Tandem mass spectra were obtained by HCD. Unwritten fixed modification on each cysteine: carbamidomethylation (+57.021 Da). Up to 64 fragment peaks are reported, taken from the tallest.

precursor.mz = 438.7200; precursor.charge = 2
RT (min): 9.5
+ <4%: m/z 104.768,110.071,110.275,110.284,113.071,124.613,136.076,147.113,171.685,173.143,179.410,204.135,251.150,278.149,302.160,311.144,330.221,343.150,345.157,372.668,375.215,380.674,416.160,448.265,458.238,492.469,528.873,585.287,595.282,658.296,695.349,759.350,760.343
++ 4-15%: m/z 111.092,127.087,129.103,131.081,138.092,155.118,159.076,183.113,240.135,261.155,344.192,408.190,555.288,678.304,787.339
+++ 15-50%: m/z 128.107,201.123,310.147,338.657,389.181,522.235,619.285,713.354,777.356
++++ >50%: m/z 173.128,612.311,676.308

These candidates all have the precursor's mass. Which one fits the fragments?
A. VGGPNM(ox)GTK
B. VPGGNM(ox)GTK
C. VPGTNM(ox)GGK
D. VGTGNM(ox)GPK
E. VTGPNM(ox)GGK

Answer: E
Counting the matched b and y ions gives 3 for A, 3 for B, 7 for C, 5 for D and 12 for E.

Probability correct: 0.90
Peak identities: y1-H2O 129.103, TG-CO internal 131.081, y1 147.113, TG internal 159.076, a2 173.128, b2-H2O 183.113, b2 201.123, y2 204.135, b3-H2O 240.135, y3 261.155, y6-CH4SO++ 278.149, y6++ 310.147, y7++ 338.657, y4-CH4SO 344.192, y8++ 389.181, y4 408.190, GPNM(ox) internal 416.160, y5-CH4SO 458.238, y5 522.235, y6-CH4SO 555.288, y7-CH4SO 612.311, y6 619.285, y7 676.308, y8-CH4SO 713.354, y8-H2O 759.350, y8 777.356